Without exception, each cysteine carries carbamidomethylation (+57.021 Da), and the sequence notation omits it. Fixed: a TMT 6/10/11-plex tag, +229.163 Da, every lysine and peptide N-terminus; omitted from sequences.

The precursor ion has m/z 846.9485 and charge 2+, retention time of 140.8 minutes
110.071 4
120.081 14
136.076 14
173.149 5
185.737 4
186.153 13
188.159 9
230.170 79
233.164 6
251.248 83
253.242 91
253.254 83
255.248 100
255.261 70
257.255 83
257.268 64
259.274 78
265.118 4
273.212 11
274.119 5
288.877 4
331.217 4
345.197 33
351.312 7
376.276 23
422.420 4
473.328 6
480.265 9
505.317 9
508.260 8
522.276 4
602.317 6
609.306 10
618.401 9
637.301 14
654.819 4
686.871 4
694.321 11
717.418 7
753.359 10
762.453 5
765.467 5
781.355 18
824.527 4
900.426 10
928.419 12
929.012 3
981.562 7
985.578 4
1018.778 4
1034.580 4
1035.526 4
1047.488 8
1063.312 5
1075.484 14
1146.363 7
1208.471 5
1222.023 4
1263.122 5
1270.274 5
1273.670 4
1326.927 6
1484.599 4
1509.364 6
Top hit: N[+0.9840]YEGSFFLEK [0.99]
Modifications: deamidation on N1; Theoretical neutral mass: 1691.8812 Da; Error: +0.7 ppm; Measured neutral mass: 1691.882 Da
Fragment annotation:
376.276	y1
505.317	y2
618.401	y3
765.467	y4
345.197	b1
508.260	b2
637.301	b3
694.321	b4
781.355	b5
928.419	b6
1075.484	b7
981.562	y6-18
480.265	a2
609.306	a3
753.359	a5
900.426	a6
120.081	imm F
136.076	imm Y
230.170	cleaved tag

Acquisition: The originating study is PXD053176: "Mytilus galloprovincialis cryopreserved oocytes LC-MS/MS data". Sample: Mytilus galloprovincialis. Experimental condition: material: oocytes; multiplexed conditions: seawater control, DMSO 1.5 M, ethylene glycol 1.5 M, each cryoprotectant with flash freezing or monitored slow freezing; fraction: 4. The sample was digested using trypsin. For these measurements the instrument was LTQ Orbitrap Elite.